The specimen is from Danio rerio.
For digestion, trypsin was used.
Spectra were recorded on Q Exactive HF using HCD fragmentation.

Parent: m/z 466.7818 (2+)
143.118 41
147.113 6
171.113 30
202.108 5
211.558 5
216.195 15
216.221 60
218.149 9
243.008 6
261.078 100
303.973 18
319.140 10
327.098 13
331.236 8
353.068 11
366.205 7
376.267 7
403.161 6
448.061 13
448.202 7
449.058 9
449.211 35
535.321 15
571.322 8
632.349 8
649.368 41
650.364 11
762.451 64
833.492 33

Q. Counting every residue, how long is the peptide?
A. Number of residues: 9.

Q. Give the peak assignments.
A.
  762.451 y7
  143.118 a2
  649.368 y6
  833.492 y8
  171.113 b2
  535.321 y5
  319.140 int. NGF
  218.149 y2
  632.349 y6-NH3
  331.236 y3
  147.113 y1

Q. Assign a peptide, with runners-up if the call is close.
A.
1) VALNGFLAK - 0.99

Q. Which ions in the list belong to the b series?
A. b2.

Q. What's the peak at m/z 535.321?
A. The peak at m/z 535.321 belongs to y5, i.e. the last 5 residues (GFLAK), charge 1+.

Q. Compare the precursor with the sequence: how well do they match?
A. The error is -0.1 ppm relative to the theoretical m/z of 466.7818.